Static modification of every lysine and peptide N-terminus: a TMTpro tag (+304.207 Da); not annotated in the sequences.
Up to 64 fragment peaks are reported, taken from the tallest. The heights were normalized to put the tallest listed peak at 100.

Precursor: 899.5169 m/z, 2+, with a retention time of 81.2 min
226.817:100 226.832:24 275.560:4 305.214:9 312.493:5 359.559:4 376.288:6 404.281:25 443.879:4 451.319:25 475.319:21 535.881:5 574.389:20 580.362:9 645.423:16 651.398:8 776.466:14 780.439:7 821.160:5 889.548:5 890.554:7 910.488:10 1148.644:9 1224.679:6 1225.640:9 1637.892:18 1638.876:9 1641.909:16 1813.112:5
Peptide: VAVAMIEEAEK
Reliability: 0.99
Close rivals: nothing close
PTMs: only the fixed ones; Chemical formula: C67[13C]14H138N14[15N]4O24S; Monoisotopic mass: 1797.0203 Da; Precursor mass error: -0.6 ppm; Bonds covered: 10 of 10; Source protein: Cystathionine beta-synthase (Bd3796, Q6MGX3); Position in protein: 48-58; Observed mass: 1797.019 Da
Peak assignments:
ion	m/z
intact tag	305.21
a1	376.29
b1	404.28
y1	451.32
b2	475.32
b3	574.39
y2	580.36
b4	645.42
y3	651.40
b5	776.47
y4	780.44
b6	889.55

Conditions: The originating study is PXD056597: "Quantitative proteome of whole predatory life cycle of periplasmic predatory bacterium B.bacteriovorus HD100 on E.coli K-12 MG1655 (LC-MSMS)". Origin (species): Bdellovibrio bacteriovorus HD100. Recorded for this sample: strain: HD100 and K-12 MG1655; material: cell pellet; genotype: wild type; medium: Ca/HEPES buffer. Digested with trypsin. Instrument used: Orbitrap Fusion Lumos.